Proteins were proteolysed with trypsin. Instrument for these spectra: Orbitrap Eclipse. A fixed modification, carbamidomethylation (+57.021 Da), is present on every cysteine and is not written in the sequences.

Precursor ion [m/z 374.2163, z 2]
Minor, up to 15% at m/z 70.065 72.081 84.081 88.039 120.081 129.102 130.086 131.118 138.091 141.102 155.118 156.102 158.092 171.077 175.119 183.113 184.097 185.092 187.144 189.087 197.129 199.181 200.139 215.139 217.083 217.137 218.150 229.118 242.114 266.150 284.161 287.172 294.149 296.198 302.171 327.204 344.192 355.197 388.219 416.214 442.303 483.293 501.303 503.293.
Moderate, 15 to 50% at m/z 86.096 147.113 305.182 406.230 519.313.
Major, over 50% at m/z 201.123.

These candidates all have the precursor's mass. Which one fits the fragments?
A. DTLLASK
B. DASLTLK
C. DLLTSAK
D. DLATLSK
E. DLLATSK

Answer: C
Matched b and y ions by option: 3 for A, 1 for B, 6 for C, 3 for D and 4 for E.

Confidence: 99%
Fragment ions: 147.113 y1, 218.150 y2, 305.182 y3, 406.230 y4, 519.313 y5, 229.118 b2, 129.102 y1-H2O, 130.086 y1-NH3, 200.139 y2-H2O, 287.172 y3-H2O, 388.219 y4-H2O, 501.303 y5-H2O, 88.039 a1, 201.123 a2, 171.077 internal TS-H2O, 187.144 internal LT-CO, 189.087 internal TS, 197.129 internal LT-H2O, 215.139 internal LT, 284.161 internal LTS-H2O, 302.171 internal LTS, 84.081 immonium K-NH3, 86.096 immonium L/I